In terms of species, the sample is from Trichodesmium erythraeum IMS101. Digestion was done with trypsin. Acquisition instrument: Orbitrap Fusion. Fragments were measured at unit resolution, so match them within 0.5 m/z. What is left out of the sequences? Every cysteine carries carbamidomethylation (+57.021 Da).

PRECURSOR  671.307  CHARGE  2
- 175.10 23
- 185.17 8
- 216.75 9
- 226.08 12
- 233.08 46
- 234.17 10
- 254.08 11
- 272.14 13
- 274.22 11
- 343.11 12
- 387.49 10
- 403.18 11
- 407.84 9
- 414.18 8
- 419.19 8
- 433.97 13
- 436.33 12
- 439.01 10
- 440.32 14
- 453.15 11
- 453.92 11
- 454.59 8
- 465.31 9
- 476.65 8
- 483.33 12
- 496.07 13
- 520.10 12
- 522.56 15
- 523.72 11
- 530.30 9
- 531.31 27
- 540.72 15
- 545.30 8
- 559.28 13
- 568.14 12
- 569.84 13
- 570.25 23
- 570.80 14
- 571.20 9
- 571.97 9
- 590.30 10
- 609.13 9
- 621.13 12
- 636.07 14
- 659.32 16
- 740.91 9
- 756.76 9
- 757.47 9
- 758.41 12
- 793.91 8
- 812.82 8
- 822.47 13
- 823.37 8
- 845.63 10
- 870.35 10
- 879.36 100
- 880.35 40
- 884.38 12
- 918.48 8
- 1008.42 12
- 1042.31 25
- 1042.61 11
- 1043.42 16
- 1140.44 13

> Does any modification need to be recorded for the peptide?
No modifications to list.

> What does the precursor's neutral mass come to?
Evaluating 2 × (m/z − 1.00728) gives 1340.599 Da.

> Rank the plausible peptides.
- SDPYGYQQEVR (near certain)

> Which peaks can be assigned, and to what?
m/z 879.36: y7
m/z 880.35: y7 isotope
m/z 531.31: y4
m/z 1042.31: y8
m/z 570.25: y9^2+
m/z 175.10: y1 or a2
m/z 659.32: y5
m/z 440.32: y7^2+
m/z 822.47: y6
m/z 272.14: a3
m/z 520.10: b5
m/z 274.22: y2
m/z 403.18: y3
m/z 823.37: y6 isotope
m/z 185.17: b2-H2O

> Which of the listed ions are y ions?
y2, y3, y4, y5, y6, y7, y8 and y9.

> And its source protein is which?
1,4-alpha-glucan branching enzyme GlgB (glgB, Q114I1), residues 203 to 213.